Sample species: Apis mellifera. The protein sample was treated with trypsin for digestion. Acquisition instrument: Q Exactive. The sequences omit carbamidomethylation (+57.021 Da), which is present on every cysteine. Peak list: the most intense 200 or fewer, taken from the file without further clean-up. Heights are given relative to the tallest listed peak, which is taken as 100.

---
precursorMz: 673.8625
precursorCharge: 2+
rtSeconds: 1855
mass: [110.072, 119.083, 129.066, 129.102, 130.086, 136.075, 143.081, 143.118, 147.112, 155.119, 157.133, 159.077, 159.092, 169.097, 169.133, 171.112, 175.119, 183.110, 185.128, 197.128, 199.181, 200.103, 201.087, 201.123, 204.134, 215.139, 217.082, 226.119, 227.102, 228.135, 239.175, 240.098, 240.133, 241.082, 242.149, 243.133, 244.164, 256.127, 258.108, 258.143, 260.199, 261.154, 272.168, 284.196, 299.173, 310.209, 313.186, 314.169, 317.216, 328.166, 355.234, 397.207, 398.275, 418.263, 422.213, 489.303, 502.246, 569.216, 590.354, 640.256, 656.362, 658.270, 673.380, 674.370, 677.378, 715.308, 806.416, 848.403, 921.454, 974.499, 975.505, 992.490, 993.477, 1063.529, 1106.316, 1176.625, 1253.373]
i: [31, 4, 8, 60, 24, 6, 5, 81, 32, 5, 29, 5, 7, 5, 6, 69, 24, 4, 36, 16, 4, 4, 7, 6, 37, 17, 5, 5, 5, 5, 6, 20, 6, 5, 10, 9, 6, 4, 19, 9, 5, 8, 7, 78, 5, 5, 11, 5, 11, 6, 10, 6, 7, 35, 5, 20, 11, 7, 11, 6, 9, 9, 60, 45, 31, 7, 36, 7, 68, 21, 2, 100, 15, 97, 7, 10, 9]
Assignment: GILAADESTATIGK - firm
Monoisotopic mass: 1345.7089 Da; Mass error: +1.1 ppm; Cleavages seen: 12 of 13; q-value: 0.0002; From protein: Fructose-bisphosphate aldolase (LOC550785, A0A7M7R9E8); Observed mass: 1345.710 Da
Fragment ions:
129.102	y1-H2O
130.086	y1-NH3
143.081	int AA
143.118	a2
147.112	y1
157.133	int LA-CO
171.112	b2
185.128	int LA
197.128	int TI-H2O
204.134	y2
215.139	int TI
217.082	int ES
258.108	int AAD
284.196	b3
317.216	y3
355.234	b4
418.263	y4
489.303	y5
590.354	y6
677.378	y7
806.416	y8
921.454	y9
992.490	y10
1063.529	y11
1176.625	y12